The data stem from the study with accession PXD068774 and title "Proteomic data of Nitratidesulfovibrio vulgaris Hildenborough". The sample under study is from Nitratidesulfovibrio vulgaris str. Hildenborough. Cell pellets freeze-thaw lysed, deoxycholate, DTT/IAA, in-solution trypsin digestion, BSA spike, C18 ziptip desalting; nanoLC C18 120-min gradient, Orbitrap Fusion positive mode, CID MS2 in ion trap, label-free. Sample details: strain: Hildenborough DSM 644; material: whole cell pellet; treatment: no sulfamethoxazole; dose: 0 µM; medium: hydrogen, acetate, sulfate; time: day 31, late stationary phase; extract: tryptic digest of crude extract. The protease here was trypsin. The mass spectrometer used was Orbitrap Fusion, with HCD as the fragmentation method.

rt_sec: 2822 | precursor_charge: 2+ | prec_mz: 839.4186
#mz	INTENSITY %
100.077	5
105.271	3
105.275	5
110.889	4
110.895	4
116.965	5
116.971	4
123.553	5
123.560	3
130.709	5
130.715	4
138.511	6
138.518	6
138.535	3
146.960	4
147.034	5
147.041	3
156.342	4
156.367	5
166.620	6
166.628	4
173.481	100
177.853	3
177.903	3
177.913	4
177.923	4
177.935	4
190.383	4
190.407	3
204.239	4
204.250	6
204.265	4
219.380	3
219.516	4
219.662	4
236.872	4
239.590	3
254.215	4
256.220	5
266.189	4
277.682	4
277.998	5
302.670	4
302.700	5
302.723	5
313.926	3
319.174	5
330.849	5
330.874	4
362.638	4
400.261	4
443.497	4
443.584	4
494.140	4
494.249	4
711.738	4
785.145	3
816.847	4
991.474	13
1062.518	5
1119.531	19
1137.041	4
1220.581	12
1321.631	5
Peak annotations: 319.174: y(3) | 991.474: y(9) | 1062.518: y(10) | 1119.531: y(11) | 1220.581: y(12) | 1321.631: y(13)
Top hit: AITATTGASIDIEDSGR
Match confidence: probable, 90%
PTMs: none | Molecular formula: C68H116N20O29 | Error: +0.6 ppm | Cleavages seen: 6 of 16 | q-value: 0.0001